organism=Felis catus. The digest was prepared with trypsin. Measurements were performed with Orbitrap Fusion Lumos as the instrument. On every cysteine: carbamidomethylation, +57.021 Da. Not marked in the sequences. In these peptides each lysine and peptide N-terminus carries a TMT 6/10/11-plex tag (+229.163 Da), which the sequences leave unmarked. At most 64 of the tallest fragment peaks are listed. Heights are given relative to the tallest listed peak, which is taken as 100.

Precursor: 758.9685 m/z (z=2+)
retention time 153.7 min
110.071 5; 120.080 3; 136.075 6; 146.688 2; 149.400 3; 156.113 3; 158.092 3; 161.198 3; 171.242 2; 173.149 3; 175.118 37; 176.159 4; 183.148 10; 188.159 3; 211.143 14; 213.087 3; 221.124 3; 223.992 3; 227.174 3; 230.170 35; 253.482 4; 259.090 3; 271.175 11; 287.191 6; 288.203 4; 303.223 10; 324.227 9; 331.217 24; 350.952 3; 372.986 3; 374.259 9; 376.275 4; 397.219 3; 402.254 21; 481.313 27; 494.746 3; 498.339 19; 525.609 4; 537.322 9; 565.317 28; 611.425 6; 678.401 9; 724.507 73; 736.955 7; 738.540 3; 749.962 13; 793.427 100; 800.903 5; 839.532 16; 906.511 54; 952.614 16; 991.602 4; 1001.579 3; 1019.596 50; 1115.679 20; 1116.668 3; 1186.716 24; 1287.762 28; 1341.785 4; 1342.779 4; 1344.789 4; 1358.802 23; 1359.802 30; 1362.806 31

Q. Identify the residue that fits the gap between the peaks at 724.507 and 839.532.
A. Spacing 115.025 -> aspartate (D), residue mass 115.027.

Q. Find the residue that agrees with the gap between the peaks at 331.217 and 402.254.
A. Between the peaks lies a gap of 71.037, matching alanine (A), for which the residue mass is 71.037.

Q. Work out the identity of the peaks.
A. y1+ 175.118, y2+ 288.203, y4+ 498.339, y5+ 611.425, y6+ 724.507, y7+ 839.532, y8+ 952.614, y9+ 1115.679, y10+ 1186.716, b1+ 331.217, b2+ 402.254, b3+ 565.317, b4+ 678.401, b5+ 793.427, b6+ 906.511, b7+ 1019.596, y1-NH3+ 158.092, y2-NH3+ 271.175, y4-NH3+ 481.313, b7-H2O+ 1001.579, a1+ 303.223, a2+ 374.259, a3+ 537.322, a7+ 991.602, prec-H2O++ 749.962, internal LP-CO 183.148, internal LP 211.143, internal LL 227.174, internal LLP 324.227, imm Y 136.075, whole tag 230.170

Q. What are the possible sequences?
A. TAYLDLLPLIR
Confidence in the match: near certain
Also possible: none close

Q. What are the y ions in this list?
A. y1, y2, y4, y5, y6, y7, y8, y9 and y10.

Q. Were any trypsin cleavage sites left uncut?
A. No missed sites.

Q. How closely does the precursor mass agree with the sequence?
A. Taking 758.9687 as the calculated m/z, the error equals -0.2 ppm.